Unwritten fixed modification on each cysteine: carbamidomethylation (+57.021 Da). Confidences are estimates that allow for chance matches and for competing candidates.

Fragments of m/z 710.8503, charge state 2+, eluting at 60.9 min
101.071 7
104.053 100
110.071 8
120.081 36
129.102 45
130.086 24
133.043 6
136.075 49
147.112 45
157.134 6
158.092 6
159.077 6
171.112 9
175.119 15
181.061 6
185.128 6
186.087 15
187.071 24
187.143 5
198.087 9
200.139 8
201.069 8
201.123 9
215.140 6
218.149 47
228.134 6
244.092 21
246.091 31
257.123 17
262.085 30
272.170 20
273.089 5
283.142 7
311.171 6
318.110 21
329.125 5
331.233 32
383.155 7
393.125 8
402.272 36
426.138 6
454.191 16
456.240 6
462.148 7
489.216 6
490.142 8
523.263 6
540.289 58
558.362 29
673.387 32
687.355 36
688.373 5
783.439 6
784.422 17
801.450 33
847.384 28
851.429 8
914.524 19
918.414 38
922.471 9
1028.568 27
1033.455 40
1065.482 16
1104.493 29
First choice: MNM[Oxidation]NLQDGVALAK
Assignment confidence: moderate, 75%
Lower-ranked matches: M[Oxidation]NMNLQDGVALAK - very weak, 25%
Marked peaks, assuming the first: 101.071: immonium Q; 104.053: immonium M; 129.102: y1-H2O; 130.086: y1-NH3; 147.112: y1; 157.134: internal AL-CO; 171.112: internal VA; 185.128: internal AL; 200.139: y2-H2O; 201.123: y2-NH3; 218.149: y2; 228.134: internal NL; 244.092: internal QD; 246.091: b2; 262.085: internal NM[Oxidation]; 329.125: b3-CH4SO; 331.233: y3; 393.125: b3; 402.272: y4; 489.216: internal NM[Oxidation]NL; 490.142: b4-NH3; 558.362: y6; 673.387: y7; 783.439: y8-H2O; 784.422: y8-NH3; 801.450: y8; 914.524: y9; 1028.568: y10

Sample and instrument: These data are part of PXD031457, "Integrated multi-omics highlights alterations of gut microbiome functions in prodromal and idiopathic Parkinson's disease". Multi-omics study (metagenomics, metatranscriptomics, metabolomics and metaproteomics) of fecal microbiomes from people with Parkinson's disease, people with idiopathic REM sleep behaviour disorder (a prodrome of Parkinson's disease) and healthy controls. These runs are label-free metaproteomics of stool samples, aimed at functional differences of the gut microbiome between the groups. Enzyme: trypsin. Instrument | Q Exactive HF.